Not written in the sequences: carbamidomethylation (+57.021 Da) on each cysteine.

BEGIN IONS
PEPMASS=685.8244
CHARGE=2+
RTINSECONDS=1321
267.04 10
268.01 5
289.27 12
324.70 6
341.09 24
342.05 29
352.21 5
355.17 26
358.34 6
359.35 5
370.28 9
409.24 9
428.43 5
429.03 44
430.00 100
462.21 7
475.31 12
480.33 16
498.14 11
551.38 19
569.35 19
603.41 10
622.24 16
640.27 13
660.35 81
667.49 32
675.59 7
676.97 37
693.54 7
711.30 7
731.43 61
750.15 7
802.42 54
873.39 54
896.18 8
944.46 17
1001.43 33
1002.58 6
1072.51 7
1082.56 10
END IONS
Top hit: PGSGAGAAAAGGAGEGGR, probability 99%
Modifications: none
Theoretical neutral mass: 1369.6335 Da
Error: +0.6 ppm
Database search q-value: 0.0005
Protein: Major ampullate spidroin 3C variant 1 (MaSp3C1, A0A8X6USJ2)
Species: Nephila pilipes
Observed mass: 1369.634 Da
Termini: one end was not made by the enzyme
Order not fixed by the main ion series: P1-G4, G12-A13, G14-E15, G16-R18
Peak annotations:
289.27 y3
342.05 a5
352.21 b5-H2O
370.28 b5
409.24 b6-H2O
428.43 y11-H2O^2
475.31 y5
480.33 b7-H2O
498.14 b7
551.38 b8-H2O
569.35 b8
603.41 y7
622.24 b9-H2O
640.27 b9
660.35 y8
676.97 precursor-H2O^2
693.54 b10-H2O
711.30 b10
731.43 y9
802.42 y10
873.39 y11
944.46 y12
1001.43 y13
1002.58 y13 M+1
1072.51 y14
1082.56 b15

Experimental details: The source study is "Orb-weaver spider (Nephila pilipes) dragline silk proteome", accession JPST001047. Sampled organism(s): Nephila pilipes. Conditions of this sample: material: dragline silk. Digestion was done with trypsin. Mass spectrometer: LTQ Orbitrap. Fragment m/z values are accurate only to about 0.5.